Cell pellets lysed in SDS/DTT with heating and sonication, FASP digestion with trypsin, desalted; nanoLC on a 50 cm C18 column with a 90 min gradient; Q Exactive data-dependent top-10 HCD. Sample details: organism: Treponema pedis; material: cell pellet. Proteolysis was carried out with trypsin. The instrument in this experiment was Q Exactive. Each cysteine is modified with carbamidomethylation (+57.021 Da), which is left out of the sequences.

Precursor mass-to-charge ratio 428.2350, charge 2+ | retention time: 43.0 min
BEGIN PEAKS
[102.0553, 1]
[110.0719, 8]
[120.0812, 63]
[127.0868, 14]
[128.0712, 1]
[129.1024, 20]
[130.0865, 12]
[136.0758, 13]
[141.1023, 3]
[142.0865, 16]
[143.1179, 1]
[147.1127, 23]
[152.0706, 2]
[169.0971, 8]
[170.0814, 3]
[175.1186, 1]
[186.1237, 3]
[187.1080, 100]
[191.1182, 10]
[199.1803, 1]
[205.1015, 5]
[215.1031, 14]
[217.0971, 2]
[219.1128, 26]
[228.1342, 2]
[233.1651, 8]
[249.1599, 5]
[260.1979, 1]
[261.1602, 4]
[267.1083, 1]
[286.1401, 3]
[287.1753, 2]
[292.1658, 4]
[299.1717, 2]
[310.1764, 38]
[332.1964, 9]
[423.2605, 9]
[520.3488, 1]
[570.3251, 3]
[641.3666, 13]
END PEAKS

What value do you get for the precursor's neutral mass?
Evaluating 2 × (m/z − 1.00728) gives 854.455 Da.

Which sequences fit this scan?
1. DVAFIYK (very strong)

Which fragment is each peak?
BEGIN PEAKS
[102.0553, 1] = ?
[110.0719, 8] = ?
[120.0812, 63] = imm(F)
[127.0868, 14] = ?
[128.0712, 1] = ?
[129.1024, 20] = y1-H2O
[130.0865, 12] = y1-NH3
[136.0758, 13] = imm(Y)
[141.1023, 3] = ?
[142.0865, 16] = ?
[143.1179, 1] = ?
[147.1127, 23] = y1
[152.0706, 2] = ?
[169.0971, 8] = ?
[170.0814, 3] = ?
[175.1186, 1] = ?
[186.1237, 3] = ?
[187.1080, 100] = a2
[191.1182, 10] = int AF-CO
[199.1803, 1] = ?
[205.1015, 5] = ?
[215.1031, 14] = b2
[217.0971, 2] = ?
[219.1128, 26] = int AF
[228.1342, 2] = ?
[233.1651, 8] = int FI-CO
[249.1599, 5] = ?
[260.1979, 1] = ?
[261.1602, 4] = int FI
[267.1083, 1] = ?
[286.1401, 3] = b3
[287.1753, 2] = ?
[292.1658, 4] = y2-H2O
[299.1717, 2] = ?
[310.1764, 38] = y2
[332.1964, 9] = int AFI
[423.2605, 9] = y3
[520.3488, 1] = ?
[570.3251, 3] = y4
[641.3666, 13] = y5
END PEAKS